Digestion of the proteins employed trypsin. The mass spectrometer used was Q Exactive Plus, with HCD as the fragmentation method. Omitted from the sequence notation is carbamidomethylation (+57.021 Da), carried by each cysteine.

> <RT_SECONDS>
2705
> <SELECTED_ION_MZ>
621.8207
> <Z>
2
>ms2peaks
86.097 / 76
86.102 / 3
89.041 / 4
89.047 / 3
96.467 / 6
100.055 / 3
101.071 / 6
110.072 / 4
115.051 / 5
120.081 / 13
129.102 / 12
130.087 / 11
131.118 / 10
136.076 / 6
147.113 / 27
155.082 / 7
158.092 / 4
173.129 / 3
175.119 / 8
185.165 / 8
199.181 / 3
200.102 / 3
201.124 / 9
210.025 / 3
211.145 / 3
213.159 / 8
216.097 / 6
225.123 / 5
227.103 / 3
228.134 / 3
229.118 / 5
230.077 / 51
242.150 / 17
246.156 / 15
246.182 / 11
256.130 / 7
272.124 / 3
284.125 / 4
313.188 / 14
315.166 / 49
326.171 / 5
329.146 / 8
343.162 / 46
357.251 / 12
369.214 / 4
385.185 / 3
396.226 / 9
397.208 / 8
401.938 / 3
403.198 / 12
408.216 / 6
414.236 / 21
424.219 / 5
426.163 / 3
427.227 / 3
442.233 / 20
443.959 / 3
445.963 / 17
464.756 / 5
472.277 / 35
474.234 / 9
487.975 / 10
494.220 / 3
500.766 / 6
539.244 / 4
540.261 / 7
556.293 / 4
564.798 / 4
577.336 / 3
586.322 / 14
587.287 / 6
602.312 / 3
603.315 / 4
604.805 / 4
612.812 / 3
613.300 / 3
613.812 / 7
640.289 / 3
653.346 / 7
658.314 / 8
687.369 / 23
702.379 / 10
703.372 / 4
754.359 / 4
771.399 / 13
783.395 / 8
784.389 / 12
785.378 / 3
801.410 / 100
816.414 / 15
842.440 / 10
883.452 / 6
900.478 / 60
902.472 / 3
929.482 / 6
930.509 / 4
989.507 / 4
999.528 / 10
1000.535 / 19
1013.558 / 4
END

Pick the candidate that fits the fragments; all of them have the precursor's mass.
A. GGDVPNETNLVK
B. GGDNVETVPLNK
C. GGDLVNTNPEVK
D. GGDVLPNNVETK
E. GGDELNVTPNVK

The answer is GGDLVNTNPEVK, option C. Matched b and y ions by option: 7 for A, 5 for B, 13 for C, 8 for D and 6 for E.

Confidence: 0.99
Fragment assignments: 801.410 y7, 86.097 immonium L/I, 900.478 y8, 230.077 b3, 315.166 a4, 343.162 b4, 472.277 y4, 147.113 y1, 687.369 y6, 414.236 a5, 442.233 b5, 586.322 y5, 784.389 y7-NH3, 129.102 y1-H2O, 130.087 y1-NH3, 246.182 y2, 201.124 internal DL-CO, 185.165 internal LV-CO, 213.159 internal LV, 783.395 y7-H2O, 216.097 internal NT, 883.452 y8-NH3, 115.051 b2, 229.118 internal DL, 424.219 b5-H2O, 326.171 internal PEV, 1013.558 y9, 564.798 y10^2, 539.244 b6-NH3, 227.103 internal PE, 640.289 b7-NH3, 612.812 p-H2O^2